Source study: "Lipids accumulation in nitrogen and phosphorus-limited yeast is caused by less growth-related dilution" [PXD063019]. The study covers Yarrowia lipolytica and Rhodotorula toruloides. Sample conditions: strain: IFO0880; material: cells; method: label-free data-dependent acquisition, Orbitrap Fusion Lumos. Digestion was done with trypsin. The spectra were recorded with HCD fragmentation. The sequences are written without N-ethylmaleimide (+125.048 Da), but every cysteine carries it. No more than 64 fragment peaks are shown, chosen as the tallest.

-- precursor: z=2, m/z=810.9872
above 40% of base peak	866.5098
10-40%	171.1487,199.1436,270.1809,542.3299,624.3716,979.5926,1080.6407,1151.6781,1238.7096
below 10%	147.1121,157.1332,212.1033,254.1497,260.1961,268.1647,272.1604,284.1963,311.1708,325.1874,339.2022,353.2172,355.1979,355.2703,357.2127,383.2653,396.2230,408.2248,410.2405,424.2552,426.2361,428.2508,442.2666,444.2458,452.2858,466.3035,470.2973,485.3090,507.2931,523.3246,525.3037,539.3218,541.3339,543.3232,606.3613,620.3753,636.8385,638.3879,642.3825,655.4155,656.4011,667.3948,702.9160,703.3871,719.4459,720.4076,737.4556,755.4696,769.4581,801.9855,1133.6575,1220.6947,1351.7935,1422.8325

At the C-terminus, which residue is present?
K = lysine.

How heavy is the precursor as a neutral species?
Taking the proton mass 1.00728 off the m/z and then multiplying by 2 gives 1619.960 Da.

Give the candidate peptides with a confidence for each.
#1 VVALSATLPNIGPGALK	firm

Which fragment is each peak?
[(147.1121, "y1"), (171.1487, "a2"), (199.1436, "b2"), (212.1033, "internal PN"), (254.1497, "internal ALS-H2O"), (260.1961, "y2"), (268.1647, "internal IGP"), (270.1809, "b3"), (272.1604, "internal ALS"), (284.1963, "internal VAL"), (325.1874, "internal LPN"), (339.2022, "internal PGAL"), (355.2703, "a4"), (383.2653, "b4"), (426.2361, "internal TLPN"), (452.2858, "b5-H2O"), (470.2973, "b5"), (485.3090, "y5"), (523.3246, "b6-H2O"), (525.3037, "y6-NH3"), (541.3339, "b6"), (542.3299, "y6"), (624.3716, "b7-H2O"), (638.3879, "y7-NH3"), (642.3825, "b7"), (655.4155, "y7"), (667.3948, "y14-H2O^2+"), (702.9160, "y15-H2O^2+"), (737.4556, "b8-H2O"), (755.4696, "b8"), (769.4581, "y8"), (801.9855, "parent-H2O^2+"), (866.5098, "y9"), (979.5926, "y10"), (1080.6407, "y11"), (1133.6575, "y12-H2O"), (1151.6781, "y12"), (1220.6947, "y13-H2O"), (1238.7096, "y13"), (1351.7935, "y14"), (1422.8325, "y15")]

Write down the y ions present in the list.
y1, y2, y5, y6, y7, y8, y9, y10, y11, y12, y13, y14 and y15.